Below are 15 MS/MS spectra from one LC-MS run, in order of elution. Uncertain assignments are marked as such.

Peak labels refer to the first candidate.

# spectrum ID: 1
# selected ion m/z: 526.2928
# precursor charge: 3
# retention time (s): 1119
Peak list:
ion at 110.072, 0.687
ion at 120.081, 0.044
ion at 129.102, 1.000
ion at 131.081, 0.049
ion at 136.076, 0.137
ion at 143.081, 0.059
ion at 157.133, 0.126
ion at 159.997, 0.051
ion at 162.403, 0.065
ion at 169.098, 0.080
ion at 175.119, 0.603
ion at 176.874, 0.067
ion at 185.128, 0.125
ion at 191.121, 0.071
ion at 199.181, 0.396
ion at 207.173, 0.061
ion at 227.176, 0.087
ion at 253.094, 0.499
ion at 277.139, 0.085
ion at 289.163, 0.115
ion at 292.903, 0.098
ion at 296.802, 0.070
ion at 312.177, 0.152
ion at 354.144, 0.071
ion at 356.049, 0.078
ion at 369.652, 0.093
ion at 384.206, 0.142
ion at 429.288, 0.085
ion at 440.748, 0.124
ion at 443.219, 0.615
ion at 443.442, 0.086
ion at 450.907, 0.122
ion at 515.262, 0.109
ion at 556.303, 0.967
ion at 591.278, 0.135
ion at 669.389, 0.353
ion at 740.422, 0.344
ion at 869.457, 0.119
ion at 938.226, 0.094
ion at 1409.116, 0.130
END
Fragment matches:
175.119: y1 +R
312.177: y2 +H
443.219: y3 +M
556.303: y4 +L
669.389: y5 +I
740.422: y6 +A
450.907: y11³⁺
227.176: b2 +LL
199.181: a2
157.133: int. AI-CO
185.128: int. AI
253.094: int. HD
110.072: immonium H
Ranked matches: {"LLHDTKEAILMHR": "99%"}
Modified residues: none | Formula: C69H117N21O19S

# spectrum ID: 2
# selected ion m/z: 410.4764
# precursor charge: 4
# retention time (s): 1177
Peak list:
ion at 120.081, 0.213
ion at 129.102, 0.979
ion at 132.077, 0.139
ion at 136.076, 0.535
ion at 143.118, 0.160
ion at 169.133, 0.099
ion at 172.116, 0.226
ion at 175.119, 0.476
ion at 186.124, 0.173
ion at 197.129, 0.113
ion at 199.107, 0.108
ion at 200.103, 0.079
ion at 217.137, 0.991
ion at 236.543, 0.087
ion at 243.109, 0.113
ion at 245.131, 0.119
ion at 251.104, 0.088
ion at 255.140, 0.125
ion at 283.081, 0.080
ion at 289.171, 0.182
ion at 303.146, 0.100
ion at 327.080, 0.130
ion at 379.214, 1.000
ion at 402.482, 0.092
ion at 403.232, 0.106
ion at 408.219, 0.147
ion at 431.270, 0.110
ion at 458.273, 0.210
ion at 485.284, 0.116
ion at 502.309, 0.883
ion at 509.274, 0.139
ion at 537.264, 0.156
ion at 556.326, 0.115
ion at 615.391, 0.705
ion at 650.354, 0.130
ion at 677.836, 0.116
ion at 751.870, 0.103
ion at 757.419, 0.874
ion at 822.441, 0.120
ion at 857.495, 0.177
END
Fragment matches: no assignments
Ranked matches: no peptide assigned

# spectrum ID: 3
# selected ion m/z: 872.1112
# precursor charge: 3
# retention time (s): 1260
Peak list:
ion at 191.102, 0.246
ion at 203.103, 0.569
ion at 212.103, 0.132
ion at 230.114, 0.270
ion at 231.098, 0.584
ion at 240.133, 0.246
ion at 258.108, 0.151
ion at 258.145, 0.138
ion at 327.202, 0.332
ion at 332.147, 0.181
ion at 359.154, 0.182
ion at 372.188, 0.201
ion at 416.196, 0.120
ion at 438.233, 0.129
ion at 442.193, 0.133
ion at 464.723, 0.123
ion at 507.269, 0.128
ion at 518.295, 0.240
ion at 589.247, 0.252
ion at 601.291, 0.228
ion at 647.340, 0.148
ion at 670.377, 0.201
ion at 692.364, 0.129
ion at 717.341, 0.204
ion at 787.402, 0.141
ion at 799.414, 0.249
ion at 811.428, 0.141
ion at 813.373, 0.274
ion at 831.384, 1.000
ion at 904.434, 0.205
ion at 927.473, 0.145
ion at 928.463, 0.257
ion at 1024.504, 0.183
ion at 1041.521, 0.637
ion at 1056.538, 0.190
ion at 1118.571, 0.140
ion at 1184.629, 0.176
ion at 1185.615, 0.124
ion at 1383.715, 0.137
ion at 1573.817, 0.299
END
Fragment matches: no assignments
Ranked matches: none found

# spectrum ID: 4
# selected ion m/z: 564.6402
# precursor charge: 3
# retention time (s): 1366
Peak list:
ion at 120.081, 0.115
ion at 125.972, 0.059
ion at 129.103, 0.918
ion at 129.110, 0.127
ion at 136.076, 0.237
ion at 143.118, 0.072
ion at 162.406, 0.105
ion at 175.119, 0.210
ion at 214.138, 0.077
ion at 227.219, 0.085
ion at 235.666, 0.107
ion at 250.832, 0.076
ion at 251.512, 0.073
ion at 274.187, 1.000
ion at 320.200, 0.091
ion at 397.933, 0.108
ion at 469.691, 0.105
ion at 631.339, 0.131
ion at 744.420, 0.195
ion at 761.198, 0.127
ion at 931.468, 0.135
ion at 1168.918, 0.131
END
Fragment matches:
175.119: y1 +R
274.187: y2 +V
631.339: y5 +EID
744.420: y6 +I
931.468: b9-NH3
Ranked matches: {"KLSHPQAGEIEIDVR": "90%"}
Modified residues: none | Formula: C73H122N22O24 | Protein: Envoplakin isoform X1 (LOC106601393, A0ABM3EJB6)

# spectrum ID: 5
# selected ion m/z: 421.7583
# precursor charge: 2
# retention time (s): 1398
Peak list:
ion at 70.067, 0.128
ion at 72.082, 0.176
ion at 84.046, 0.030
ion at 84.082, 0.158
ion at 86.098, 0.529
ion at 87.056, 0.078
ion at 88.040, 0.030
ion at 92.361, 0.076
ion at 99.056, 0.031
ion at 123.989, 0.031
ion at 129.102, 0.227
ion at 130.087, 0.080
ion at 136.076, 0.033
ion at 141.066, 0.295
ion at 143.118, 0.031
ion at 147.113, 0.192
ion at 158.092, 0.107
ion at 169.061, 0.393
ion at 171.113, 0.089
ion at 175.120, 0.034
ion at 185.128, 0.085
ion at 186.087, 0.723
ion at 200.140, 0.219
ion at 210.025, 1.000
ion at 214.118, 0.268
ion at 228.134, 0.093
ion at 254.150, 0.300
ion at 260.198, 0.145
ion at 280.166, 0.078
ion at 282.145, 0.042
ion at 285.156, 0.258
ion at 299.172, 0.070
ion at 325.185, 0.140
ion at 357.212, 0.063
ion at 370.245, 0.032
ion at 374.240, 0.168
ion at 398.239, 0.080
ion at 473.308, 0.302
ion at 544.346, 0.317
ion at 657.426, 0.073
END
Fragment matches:
147.113: y1 +K
260.198: y2 +I
374.240: y3 +N
473.308: y4 +V
544.346: y5 +A
657.426: y6 +L
186.087: b2 +AN
299.172: b3 +L
129.102: y1-H2O
130.087: y1-NH3
357.212: y3-NH3
169.061: b2-NH3
282.145: b3-NH3
158.092: a2
143.118: int. AV-CO
171.113: int. AV
185.128: int. LA
200.140: int. NL-CO
214.118: int. VN
228.134: int. NL
285.156: int. AVN
398.239: int. NLAV
72.082: immonium V
84.082: immonium K-NH3
86.098: immonium L/I
87.056: immonium N
Ranked matches: {"ANLAVNIK": "95%"}
Modified residues: none | Formula: C37H67N11O11

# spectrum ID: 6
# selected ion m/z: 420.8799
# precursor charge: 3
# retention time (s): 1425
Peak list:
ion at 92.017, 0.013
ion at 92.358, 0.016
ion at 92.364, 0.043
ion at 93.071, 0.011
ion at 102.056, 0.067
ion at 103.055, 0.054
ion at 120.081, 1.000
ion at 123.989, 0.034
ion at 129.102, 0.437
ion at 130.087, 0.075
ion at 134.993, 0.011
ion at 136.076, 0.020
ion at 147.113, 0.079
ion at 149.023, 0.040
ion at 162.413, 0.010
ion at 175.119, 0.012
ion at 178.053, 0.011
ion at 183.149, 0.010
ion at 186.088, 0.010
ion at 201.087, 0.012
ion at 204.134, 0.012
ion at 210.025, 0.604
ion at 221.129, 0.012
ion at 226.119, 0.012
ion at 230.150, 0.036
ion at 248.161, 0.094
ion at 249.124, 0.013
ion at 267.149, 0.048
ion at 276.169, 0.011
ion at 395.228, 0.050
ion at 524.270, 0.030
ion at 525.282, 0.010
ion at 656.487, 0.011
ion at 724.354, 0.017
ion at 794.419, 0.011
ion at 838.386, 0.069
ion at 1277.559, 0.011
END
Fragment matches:
147.113: y1 +K
248.161: y2 +T
395.228: y3 +F
524.270: y4 +E
724.354: y6 +AE
838.386: y7 +N
129.102: y1-H2O
130.087: y1-NH3
230.150: y2-H2O
267.149: a2
186.088: int. NA
201.087: int. AE
221.129: int. FT-CO
249.124: int. FT
276.169: int. FK
102.056: immonium E
120.081: immonium F
Ranked matches: {"FFKNAEEFTK": "98%"}
Modified residues: none | Formula: C60H85N13O17

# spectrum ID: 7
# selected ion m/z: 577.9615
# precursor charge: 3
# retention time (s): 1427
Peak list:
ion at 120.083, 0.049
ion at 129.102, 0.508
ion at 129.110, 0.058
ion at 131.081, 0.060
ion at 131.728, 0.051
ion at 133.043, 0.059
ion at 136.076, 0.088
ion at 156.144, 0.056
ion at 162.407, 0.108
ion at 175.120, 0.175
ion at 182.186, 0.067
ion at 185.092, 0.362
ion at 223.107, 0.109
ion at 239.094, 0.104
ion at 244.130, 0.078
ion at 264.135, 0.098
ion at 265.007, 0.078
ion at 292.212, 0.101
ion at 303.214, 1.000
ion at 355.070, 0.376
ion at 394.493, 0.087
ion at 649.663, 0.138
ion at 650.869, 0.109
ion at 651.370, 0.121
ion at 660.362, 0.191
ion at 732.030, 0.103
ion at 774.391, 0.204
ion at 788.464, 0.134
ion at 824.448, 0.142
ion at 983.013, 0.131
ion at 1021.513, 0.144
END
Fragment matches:
175.120: y1 +R
303.214: y2 +K
660.362: y5 +EID
788.464: y6 +K
650.869: y11²⁺
774.391: y13²⁺ +SC(+57.02)
185.092: b2 +(+42.01)-AA
244.130: a3
133.043: immonium C(cam)
651.370: y11²⁺ iso1
Ranked matches: {"(+42.01)-AASC(+57.02)GDIQVKEIDKR": "90%"}
Modified residues: acetylation on the N-terminus and carbamidomethylation on C4 | Formula: C71H122N22O26S | Protein: Stathmin (STMN1, B5X953)

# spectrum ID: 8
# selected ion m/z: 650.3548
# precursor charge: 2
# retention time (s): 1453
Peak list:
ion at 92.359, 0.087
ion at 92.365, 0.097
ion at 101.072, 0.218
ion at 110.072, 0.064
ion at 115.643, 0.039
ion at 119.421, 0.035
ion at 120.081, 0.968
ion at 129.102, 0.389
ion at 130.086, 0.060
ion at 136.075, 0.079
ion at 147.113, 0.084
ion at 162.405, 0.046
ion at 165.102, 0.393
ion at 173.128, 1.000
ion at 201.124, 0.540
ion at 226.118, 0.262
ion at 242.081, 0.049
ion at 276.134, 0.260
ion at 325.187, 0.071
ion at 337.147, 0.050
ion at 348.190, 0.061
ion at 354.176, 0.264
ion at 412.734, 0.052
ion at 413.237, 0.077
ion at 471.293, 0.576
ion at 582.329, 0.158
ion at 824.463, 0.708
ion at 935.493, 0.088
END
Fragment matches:
147.113: y1 +K
471.293: y4 +PQV
824.463: y7 +PQQ
412.734: y7²⁺
201.124: b2 +TV
348.190: b3 +F
129.102: y1-H2O
130.086: y1-NH3
582.329: y5-NH3
935.493: y8-NH3
173.128: a2
226.118: int. QP
276.134: int. FQ
325.187: int. PQV
354.176: int. QPQ
101.072: immonium Q
120.081: immonium F
Ranked matches: {"TVFQPQQPQVK": "85%"}
Modified residues: none | Formula: C59H94N16O17

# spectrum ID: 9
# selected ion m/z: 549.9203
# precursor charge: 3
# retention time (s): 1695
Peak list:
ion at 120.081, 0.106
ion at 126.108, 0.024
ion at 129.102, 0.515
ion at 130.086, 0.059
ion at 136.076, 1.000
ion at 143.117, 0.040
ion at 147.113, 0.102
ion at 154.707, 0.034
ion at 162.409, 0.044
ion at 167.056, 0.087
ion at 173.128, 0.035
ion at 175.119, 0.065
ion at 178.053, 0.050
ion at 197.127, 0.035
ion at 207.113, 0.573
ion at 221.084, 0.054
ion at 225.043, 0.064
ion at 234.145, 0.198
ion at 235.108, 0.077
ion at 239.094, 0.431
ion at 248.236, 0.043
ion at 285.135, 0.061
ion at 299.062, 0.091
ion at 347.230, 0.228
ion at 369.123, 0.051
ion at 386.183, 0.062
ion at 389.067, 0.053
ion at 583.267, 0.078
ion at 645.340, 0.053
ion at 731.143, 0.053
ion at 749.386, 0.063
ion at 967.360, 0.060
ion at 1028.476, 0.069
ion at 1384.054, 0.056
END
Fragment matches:
147.113: y1 +K
234.145: y2 +S
347.230: y3 +L
1028.476: y9
583.267: y10²⁺ +H
235.108: b2 +AY
129.102: y1-H2O
130.086: y1-NH3
207.113: a2
285.135: int. FH
386.183: int. TFH
120.081: immonium F
136.076: immonium Y
Ranked matches: {"AYTFHGDC(+57.02)SYVLSK": "90%"}
Modified residues: carbamidomethylation on C8 | Formula: C74H106N18O23S

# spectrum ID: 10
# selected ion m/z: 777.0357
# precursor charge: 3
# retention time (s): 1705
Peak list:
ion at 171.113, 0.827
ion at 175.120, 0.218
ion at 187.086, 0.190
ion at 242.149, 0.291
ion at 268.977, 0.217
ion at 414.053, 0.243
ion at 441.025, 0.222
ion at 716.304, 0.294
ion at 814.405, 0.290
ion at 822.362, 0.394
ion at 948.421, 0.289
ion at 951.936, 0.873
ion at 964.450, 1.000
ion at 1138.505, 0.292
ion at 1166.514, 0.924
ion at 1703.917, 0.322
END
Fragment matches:
175.120: y1 +R
964.450: y8
1166.514: y10 +SD
716.304: y12²⁺ +HQ
171.113: b2 +VA
242.149: b3 +A
822.362: y14-NH3²⁺
Ranked matches: {"VAAWLQQTHQSDTC(+57.02)SQELAR": "90%"}
Modified residues: carbamidomethylation on C14 | Formula: C97H153N31O34S

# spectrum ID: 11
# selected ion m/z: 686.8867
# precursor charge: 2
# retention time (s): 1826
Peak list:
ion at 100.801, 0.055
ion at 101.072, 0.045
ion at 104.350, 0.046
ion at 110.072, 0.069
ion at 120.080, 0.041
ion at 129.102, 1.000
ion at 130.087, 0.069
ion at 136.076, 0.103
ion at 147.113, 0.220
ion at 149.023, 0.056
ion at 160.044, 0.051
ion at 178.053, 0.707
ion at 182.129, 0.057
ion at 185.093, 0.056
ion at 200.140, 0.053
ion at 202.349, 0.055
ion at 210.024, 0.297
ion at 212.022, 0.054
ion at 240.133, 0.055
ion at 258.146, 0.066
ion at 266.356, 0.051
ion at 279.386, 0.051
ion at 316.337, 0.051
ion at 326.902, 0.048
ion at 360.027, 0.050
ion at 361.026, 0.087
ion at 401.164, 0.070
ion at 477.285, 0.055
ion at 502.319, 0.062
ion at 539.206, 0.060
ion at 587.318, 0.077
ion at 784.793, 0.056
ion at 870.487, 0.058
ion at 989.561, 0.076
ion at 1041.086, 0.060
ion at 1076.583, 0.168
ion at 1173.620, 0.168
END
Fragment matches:
147.113: y1 +K
502.319: y4 +LIE
989.561: y9
1076.583: y10 +S
1173.620: y11 +P
587.318: y11²⁺
200.140: b2 +KA
129.102: y1-H2O
130.087: y1-NH3
258.146: y2-H2O
182.129: b2-H2O
401.164: int. PSSE
Ranked matches: {"KAPSSELSALIEK": "90%"}
Modified residues: none | Formula: C60H105N15O21

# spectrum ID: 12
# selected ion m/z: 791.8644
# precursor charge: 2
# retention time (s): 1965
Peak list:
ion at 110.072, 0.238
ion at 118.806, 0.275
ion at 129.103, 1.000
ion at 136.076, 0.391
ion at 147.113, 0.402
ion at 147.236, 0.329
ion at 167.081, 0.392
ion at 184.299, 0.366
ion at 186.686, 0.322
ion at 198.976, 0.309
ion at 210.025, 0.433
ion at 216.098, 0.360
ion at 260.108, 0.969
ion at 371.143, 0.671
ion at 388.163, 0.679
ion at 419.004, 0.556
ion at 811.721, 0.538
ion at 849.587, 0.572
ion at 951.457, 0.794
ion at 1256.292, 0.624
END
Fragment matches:
147.113: y1 +K
951.457: y8
260.108: b2 +MQ
388.163: b3 +Q
129.103: y1-H2O
371.143: b3-NH3
Ranked matches: {"MQQMISQMQAQMK": "65%"}

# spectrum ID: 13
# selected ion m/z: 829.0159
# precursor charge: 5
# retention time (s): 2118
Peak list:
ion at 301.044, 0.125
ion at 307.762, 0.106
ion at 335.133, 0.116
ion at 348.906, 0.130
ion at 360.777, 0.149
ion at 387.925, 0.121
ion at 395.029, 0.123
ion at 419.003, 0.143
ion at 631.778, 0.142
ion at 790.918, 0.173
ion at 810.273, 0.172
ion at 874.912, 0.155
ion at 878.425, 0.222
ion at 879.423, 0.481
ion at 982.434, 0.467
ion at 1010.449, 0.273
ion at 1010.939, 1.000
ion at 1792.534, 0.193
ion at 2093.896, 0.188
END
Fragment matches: no assignments
Ranked matches: none found

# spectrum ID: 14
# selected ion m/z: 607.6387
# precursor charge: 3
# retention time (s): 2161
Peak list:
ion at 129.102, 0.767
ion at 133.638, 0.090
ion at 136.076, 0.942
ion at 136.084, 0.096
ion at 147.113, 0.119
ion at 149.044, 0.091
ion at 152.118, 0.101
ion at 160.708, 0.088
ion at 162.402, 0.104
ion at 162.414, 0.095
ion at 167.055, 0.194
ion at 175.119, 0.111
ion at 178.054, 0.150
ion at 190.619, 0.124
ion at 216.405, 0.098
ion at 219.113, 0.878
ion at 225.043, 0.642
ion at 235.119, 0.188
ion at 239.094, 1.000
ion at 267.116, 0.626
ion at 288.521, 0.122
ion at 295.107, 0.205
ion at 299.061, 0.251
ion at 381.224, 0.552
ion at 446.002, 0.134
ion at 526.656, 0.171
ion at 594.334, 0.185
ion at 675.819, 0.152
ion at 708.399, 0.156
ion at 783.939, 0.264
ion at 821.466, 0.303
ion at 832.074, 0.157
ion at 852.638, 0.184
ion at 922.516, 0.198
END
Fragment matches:
147.113: y1 +K
381.224: y3 +PH
594.334: y5 +VN
821.466: y8 +GGL
922.516: y9 +T
295.107: b2 +YM
129.102: y1-H2O
267.116: a2
136.076: immonium Y
Ranked matches: {"YMEAQYLTGGLVNPHK": "90%"}
Modified residues: none | Formula: C82H125N21O24S

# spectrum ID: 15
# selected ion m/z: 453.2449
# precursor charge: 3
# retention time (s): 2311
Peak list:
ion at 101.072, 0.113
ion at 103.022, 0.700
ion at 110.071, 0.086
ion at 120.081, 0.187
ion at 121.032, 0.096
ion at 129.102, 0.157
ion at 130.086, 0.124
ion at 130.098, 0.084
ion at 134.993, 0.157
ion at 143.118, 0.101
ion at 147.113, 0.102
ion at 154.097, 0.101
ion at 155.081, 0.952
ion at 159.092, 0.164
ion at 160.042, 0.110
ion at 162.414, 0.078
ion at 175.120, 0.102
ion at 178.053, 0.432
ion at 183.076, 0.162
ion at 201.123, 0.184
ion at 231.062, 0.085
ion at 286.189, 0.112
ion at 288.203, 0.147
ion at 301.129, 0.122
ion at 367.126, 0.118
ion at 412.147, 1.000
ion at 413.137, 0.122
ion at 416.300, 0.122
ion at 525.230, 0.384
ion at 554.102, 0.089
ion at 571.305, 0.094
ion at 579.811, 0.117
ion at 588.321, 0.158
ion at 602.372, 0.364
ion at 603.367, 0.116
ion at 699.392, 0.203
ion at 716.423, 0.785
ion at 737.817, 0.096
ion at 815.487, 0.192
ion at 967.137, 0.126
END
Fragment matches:
147.113: y1 +K
416.300: y3 +LR
602.372: y4 +W
716.423: y5 +N
815.487: y6 +V
579.811: y9²⁺ +DDI
129.102: y1-H2O
130.086: y1-NH3
286.189: y2-NH3
699.392: y5-NH3
571.305: y9-NH3²⁺
183.076: b2-NH3
412.147: b4-H2O
413.137: b4-NH3
525.230: b5-H2O
101.072: a1
231.062: int. DD
301.129: int. NW
159.092: immonium W
Ranked matches: {"QADDIVNWLRK": "98%"}
Modified residues: none | Formula: C60H96N18O18 | Protein: Protein disulfide-isomerase (PDIA1, C0PU58)

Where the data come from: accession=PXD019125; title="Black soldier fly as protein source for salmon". The analysed material came from Salmo salar. The study tested how diets with graded levels of black soldier fly larvae meal or paste, replacing part of the protein of a fishmeal and plant protein control diet, affect gut health, immune response and the skin mucus proteome of pre-smolt Atlantic salmon. Seven diets (two controls, three larvae meal levels, two larvae paste levels) were fed to triplicate tanks for seven weeks, and skin mucus from three fish per diet was analysed by label-free proteomics. Recorded for this sample: material: skin mucus; time: 7 weeks of feeding. enzyme=trypsin. Precursors were fragmented using HCD; instrument: Q Exactive.